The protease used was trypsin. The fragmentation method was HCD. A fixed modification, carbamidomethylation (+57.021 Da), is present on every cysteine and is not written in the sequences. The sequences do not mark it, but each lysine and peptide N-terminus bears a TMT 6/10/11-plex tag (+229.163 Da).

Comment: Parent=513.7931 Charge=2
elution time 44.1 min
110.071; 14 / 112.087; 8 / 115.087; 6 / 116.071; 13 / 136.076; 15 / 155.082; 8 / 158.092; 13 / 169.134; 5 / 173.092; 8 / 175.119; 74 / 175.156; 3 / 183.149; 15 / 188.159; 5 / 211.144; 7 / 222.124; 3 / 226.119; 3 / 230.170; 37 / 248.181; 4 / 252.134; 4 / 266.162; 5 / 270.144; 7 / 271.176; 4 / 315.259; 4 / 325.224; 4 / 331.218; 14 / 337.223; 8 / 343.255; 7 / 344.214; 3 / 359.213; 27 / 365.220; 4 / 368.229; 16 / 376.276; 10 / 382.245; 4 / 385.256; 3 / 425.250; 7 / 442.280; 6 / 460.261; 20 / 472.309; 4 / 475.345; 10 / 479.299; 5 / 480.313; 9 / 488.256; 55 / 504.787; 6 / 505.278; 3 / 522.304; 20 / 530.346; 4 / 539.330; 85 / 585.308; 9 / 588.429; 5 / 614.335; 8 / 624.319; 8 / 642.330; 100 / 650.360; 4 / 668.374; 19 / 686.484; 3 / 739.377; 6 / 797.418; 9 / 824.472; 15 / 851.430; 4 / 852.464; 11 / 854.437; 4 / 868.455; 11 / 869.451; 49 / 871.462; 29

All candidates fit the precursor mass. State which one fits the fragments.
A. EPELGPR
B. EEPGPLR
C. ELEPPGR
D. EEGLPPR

The answer is EEPGPLR, option B.

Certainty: 0.99
Annotated peaks: 175.119 -> y1, 385.256 -> y3, 442.280 -> y4, 539.330 -> y5, 668.374 -> y6, 359.213 -> b1, 488.256 -> b2, 585.308 -> b3, 642.330 -> b4, 739.377 -> b5, 852.464 -> b6, 158.092 -> y1-NH3, 271.176 -> y2-NH3, 368.229 -> y3-NH3, 425.250 -> y4-NH3, 522.304 -> y5-NH3, 650.360 -> y6-H2O, 624.319 -> b4-H2O, 331.218 -> a1, 460.261 -> a2, 614.335 -> a4, 824.472 -> a6, 504.787 -> parent-H2O++, 505.278 -> parent-NH3++, 155.082 -> internal-PG, 183.149 -> internal-PL-CO, 211.144 -> internal-PL, 252.134 -> internal-PGP, 365.220 -> internal-PGPL, 112.087 -> Imm-R-NH3, 230.170 -> cleaved tag